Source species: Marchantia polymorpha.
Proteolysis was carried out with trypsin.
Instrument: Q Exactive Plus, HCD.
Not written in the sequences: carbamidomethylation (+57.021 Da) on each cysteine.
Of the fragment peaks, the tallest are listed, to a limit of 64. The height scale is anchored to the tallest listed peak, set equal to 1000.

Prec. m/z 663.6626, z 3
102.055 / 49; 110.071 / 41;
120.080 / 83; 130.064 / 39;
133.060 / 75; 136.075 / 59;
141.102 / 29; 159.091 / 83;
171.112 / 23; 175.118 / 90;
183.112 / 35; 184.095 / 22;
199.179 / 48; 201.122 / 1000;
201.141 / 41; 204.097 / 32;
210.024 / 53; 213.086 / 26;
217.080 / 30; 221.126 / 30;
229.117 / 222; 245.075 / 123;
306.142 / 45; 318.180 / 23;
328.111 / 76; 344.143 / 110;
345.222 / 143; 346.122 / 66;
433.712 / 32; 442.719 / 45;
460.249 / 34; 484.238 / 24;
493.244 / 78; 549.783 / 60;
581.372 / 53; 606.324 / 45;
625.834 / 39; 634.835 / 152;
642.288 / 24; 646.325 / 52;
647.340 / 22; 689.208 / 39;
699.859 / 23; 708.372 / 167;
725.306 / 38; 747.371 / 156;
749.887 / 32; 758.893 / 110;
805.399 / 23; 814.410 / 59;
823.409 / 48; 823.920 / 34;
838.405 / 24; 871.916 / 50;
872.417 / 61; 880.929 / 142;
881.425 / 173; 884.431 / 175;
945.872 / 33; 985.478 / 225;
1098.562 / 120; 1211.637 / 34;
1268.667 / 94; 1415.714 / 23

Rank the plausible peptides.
{"DLDETFGLLTHTWDAVR": "confident"}

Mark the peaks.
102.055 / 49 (immonium E); 110.071 / 41 (immonium H);
120.080 / 83 (immonium F); 130.064 / 39 (unknown);
133.060 / 75 (unknown); 136.075 / 59 (unknown);
141.102 / 29 (unknown); 159.091 / 83 (immonium W);
171.112 / 23 (int. GL); 175.118 / 90 (y(1));
183.112 / 35 (unknown); 184.095 / 22 (unknown);
199.179 / 48 (unknown); 201.122 / 1000 (a(2));
201.141 / 41 (unknown); 204.097 / 32 (unknown);
210.024 / 53 (unknown); 213.086 / 26 (unknown);
217.080 / 30 (int. DE-CO); 221.126 / 30 (unknown);
229.117 / 222 (b(2)); 245.075 / 123 (int. DE);
306.142 / 45 (int. TFG); 318.180 / 23 (int. FGL);
328.111 / 76 (int. DET-H2O); 344.143 / 110 (b(3));
345.222 / 143 (y(3)); 346.122 / 66 (int. DET);
433.712 / 32 (y(7)-H2O++); 442.719 / 45 (y(7)++);
460.249 / 34 (y(4)); 484.238 / 24 (y(8)-H2O++);
493.244 / 78 (y(8)++); 549.783 / 60 (y(9)++);
581.372 / 53 (unknown); 606.324 / 45 (y(10)++);
625.834 / 39 (y(11)-H2O++); 634.835 / 152 (y(11)++);
642.288 / 24 (unknown); 646.325 / 52 (y(5));
647.340 / 22 (unknown); 689.208 / 39 (unknown);
699.859 / 23 (y(12)-NH3++); 708.372 / 167 (y(12)++);
725.306 / 38 (unknown); 747.371 / 156 (y(6));
749.887 / 32 (y(13)-H2O++); 758.893 / 110 (y(13)++);
805.399 / 23 (unknown); 814.410 / 59 (y(14)-H2O++);
823.409 / 48 (y(14)++); 823.920 / 34 (unknown);
838.405 / 24 (unknown); 871.916 / 50 (y(15)-H2O++);
872.417 / 61 (y(15)-NH3++); 880.929 / 142 (y(15)++);
881.425 / 173 (y(15)++ isotope); 884.431 / 175 (y(7));
945.872 / 33 (unknown); 985.478 / 225 (y(8));
1098.562 / 120 (y(9)); 1211.637 / 34 (y(10));
1268.667 / 94 (y(11)); 1415.714 / 23 (unknown)

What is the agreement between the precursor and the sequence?
Expected m/z 663.6619; deviation +1.0 ppm.

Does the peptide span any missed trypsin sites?
There are none.

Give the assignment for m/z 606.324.
m/z 606.324 corresponds to y(10)++, i.e. the last 10 residues (LLTHTWDAVR), charge 2+.

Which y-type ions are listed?
y1, y3, y4, y5, y6, y7, y8, y9, y10, y11, y12, y13, y14 and y15.